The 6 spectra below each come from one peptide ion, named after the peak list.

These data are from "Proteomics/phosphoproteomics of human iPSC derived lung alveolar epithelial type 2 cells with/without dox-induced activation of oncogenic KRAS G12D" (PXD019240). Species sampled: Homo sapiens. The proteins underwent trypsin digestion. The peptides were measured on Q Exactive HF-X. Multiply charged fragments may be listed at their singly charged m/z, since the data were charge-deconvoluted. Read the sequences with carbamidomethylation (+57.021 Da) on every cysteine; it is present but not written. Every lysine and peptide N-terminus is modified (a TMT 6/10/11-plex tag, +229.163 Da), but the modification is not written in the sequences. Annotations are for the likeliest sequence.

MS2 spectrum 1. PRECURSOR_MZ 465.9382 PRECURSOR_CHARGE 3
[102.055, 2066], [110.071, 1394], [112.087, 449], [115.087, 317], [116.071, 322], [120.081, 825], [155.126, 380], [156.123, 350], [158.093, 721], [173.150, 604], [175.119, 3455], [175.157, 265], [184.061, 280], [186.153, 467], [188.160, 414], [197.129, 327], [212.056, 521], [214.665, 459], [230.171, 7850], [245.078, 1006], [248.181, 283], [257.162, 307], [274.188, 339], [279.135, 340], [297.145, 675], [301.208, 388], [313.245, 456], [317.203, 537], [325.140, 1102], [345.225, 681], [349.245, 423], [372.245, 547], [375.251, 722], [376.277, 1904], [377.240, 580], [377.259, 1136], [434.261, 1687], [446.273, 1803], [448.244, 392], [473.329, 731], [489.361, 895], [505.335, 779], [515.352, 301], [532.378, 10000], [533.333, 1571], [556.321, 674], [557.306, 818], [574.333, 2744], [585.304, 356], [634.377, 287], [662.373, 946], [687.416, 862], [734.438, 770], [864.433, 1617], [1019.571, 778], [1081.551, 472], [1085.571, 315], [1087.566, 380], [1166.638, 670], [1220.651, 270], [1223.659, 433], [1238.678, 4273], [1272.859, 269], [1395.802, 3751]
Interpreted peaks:
immonium E	102.055
immonium R-NH3	112.087
immonium F	120.081
y1-NH3	158.093
y1	175.119
cleaved tag	230.171
a1	349.245
b1	377.240
b2	434.261
a3	505.335
y2-NH3	515.352
y2	532.378
b3	533.333
a4	634.377
b4	662.373
y4	734.438
b6	864.433
y7	1019.571
precursor	1395.802
Suggested sequence: FGVESDKR
P(correct): 99%
Monoisotopic mass: 1394.7924 Da | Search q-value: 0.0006

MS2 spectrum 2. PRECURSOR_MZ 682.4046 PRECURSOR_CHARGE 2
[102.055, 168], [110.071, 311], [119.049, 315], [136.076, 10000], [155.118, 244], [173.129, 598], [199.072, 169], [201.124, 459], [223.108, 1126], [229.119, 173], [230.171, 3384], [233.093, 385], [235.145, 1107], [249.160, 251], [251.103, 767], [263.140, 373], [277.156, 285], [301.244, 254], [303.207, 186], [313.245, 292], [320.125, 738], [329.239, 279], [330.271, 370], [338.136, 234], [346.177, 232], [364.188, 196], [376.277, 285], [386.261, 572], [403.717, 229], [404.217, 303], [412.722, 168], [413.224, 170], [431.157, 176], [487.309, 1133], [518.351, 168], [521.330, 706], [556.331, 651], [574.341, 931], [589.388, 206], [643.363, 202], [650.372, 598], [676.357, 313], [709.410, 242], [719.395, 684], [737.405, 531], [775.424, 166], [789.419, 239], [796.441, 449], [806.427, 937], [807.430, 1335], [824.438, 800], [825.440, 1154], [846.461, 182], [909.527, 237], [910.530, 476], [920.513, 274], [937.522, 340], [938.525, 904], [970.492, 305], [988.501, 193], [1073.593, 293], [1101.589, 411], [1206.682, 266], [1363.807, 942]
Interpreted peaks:
immonium E	102.055
cleaved tag	230.171
a1	301.244
b1	329.239
y1	376.277
y3	518.351
y4	589.388
b4	676.357
b5	775.424
b6	846.461
precursor	1363.807
Suggested sequence: VSMEVAAAK
P(correct): 90%
Monoisotopic mass: 1362.7947 Da | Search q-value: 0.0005

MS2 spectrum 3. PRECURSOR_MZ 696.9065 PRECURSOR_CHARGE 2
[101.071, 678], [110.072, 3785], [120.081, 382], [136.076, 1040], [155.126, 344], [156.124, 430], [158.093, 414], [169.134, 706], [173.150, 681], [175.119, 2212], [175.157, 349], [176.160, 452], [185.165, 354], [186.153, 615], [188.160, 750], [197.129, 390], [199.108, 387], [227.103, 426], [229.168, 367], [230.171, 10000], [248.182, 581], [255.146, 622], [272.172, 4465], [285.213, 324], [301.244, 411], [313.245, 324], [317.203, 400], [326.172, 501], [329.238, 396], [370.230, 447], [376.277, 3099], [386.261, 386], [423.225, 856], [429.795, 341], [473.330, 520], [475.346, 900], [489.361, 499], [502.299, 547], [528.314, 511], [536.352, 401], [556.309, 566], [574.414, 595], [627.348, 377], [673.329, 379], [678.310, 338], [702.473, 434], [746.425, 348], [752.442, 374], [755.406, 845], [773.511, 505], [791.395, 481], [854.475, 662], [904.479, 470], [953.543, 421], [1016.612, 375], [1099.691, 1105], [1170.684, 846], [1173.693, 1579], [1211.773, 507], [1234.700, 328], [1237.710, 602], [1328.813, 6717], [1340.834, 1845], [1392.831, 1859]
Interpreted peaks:
immonium Q	101.071
cleaved tag	230.171
b2-CH4SO	370.230
y1	376.277
y2	475.346
b3-CH4SO	556.309
y3	574.414
b4-CH4SO	627.348
b4-H2O	673.329
y4	702.473
b5-CH4SO	755.406
y5	773.511
b6-CH4SO	854.475
b7-CH4SO	953.543
y7	1016.612
Suggested sequence: M(+15.99)GWAQVVK
P(correct): 90%
Monoisotopic mass: 1391.8001 Da | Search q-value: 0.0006

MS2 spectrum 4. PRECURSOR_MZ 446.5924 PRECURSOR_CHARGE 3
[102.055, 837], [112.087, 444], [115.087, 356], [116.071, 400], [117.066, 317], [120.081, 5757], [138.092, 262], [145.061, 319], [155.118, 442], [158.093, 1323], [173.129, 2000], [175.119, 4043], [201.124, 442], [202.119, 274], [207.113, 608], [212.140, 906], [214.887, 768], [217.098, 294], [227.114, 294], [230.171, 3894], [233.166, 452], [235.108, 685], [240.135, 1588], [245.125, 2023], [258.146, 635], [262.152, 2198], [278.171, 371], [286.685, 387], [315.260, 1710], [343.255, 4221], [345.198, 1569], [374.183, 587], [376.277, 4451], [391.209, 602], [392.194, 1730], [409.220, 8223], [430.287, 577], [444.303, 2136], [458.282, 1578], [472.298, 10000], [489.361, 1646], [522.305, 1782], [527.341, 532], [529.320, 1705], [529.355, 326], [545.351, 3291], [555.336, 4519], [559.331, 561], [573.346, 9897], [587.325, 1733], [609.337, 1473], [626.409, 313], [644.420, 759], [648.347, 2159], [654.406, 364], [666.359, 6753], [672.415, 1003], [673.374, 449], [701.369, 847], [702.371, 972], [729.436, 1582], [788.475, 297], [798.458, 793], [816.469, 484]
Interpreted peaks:
immonium E	102.055
immonium R-NH3	112.087
int. GS-CO	117.066
immonium F	120.081
int. GS	145.061
y1-NH3	158.093
int. TV-CO	173.129
y1	175.119
int. TV	201.124
int. FS-CO	207.113
int. FS-H2O	217.098
cleaved tag	230.171
int. FS	235.108
int. TVG-H2O	240.135
y2-NH3	245.125
int. TVG	258.146
y2	262.152
a1	315.260
b1	343.255
y3-H2O	391.209
y3-NH3	392.194
y3	409.220
a2	444.303
b2	472.298
y4	522.305
a3	545.351
b3-H2O	555.336
b3	573.346
y5	609.337
a4	644.420
y6-H2O	648.347
b4-H2O	654.406
y6	666.359
b4	672.415
b5	729.436
a6	788.475
b6-H2O	798.458
b6	816.469
Suggested sequence: LETVGSIFSR
P(correct): 99%
Monoisotopic mass: 1336.7554 Da | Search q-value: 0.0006

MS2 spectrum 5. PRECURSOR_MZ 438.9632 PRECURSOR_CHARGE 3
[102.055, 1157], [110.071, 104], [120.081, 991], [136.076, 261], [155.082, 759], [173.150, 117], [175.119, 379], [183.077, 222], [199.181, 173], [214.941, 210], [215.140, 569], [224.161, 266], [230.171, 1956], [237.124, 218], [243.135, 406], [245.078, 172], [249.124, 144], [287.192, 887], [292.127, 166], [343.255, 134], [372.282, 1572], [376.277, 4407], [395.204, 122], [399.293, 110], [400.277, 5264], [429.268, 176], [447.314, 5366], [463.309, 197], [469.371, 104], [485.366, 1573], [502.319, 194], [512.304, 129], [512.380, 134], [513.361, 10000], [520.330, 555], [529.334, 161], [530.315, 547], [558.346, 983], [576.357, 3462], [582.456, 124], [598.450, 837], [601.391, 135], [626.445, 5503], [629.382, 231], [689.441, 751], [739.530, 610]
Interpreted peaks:
immonium E	102.055
int. LE-CO	215.140
y2²⁺	224.161
cleaved tag	230.171
int. LE	243.135
b1	287.192
a2	372.282
y1	376.277
b2	400.277
y2	447.314
a3	485.366
b3	513.361
y3-H2O	558.346
y3	576.357
a4	598.450
b4	626.445
y4	689.441
b5	739.530
Suggested sequence: GLLLLEAK
P(correct): 99%
Monoisotopic mass: 1313.8688 Da | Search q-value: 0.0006

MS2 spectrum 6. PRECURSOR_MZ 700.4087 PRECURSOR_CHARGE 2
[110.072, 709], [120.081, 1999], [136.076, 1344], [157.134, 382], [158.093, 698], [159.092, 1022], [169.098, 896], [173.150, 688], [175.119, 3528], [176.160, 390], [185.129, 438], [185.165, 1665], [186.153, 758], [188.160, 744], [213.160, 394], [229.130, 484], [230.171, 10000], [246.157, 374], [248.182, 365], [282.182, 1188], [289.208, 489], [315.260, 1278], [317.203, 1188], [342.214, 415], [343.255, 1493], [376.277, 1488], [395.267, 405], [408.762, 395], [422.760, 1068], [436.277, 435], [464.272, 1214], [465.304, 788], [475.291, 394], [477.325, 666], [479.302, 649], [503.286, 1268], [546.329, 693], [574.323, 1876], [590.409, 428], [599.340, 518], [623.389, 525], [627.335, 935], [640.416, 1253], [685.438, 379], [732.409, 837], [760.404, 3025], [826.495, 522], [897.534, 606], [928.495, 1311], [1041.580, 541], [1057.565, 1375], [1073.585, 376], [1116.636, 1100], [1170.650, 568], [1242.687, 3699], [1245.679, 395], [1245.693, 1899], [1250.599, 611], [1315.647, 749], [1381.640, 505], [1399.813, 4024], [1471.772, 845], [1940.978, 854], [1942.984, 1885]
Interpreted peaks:
y1-NH3	158.093
immonium W	159.092
y1	175.119
y2-NH3	229.130
cleaved tag	230.171
y2	246.157
int. PAL	282.182
a1	315.260
y3-NH3	342.214
b1	343.255
int. PALL	395.267
a2	475.291
b2	503.286
a3	546.329
b3	574.323
y6-NH3	623.389
y6	640.416
a4	732.409
b4	760.404
y7	826.495
y8	897.534
b6	928.495
b7	1041.580
y9	1057.565
precursor	1399.813
Suggested sequence: LCAWPALLAR
P(correct): 99%
Monoisotopic mass: 1398.8009 Da | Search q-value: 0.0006